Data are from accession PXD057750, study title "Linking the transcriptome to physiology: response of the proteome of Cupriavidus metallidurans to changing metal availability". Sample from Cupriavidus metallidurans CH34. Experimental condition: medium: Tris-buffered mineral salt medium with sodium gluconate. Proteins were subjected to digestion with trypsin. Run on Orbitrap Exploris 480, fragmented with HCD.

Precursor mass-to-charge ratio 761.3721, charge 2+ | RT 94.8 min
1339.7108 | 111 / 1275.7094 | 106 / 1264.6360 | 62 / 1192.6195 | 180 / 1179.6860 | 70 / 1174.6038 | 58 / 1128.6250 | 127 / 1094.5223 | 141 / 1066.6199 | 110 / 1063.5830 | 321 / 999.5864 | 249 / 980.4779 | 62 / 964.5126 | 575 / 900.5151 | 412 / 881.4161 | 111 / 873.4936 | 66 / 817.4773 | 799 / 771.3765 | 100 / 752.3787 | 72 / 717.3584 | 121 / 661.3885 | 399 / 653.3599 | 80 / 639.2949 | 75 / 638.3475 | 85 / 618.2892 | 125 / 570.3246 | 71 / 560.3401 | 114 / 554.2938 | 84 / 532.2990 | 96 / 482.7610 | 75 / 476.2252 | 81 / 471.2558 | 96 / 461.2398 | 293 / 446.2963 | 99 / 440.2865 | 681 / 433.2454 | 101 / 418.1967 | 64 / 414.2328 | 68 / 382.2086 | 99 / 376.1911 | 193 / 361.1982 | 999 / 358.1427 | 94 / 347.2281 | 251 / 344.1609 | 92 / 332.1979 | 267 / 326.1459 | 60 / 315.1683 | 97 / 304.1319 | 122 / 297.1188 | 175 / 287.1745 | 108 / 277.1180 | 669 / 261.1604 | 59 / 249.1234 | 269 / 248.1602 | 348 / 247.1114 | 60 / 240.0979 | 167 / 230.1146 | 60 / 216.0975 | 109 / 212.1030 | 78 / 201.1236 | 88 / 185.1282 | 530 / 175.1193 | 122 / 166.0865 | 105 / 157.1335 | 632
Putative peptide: EQGINVEIYN[Deamidated]WR (99%)
PTMs: deamidation on N10
Formula: C68H100N18O22
Share of listed intensity explained: 17%
Source protein: Periplasmic tricarboxylate binding receptor (TctC) (tctC, Q1LHF5)
Taxon: Cupriavidus metallidurans
Observed mass: 1520.730 Da
Peak annotations: {"361.1982": "y2", "297.1188": "b3-18", "240.0979": "b2-18", "1094.5223": "y8", "175.1193": "y1", "881.4161": "y6", "476.2252": "y3", "639.2949": "y4", "752.3787": "y5", "980.4779": "y7", "1264.6360": "y10", "230.1146": "a2"}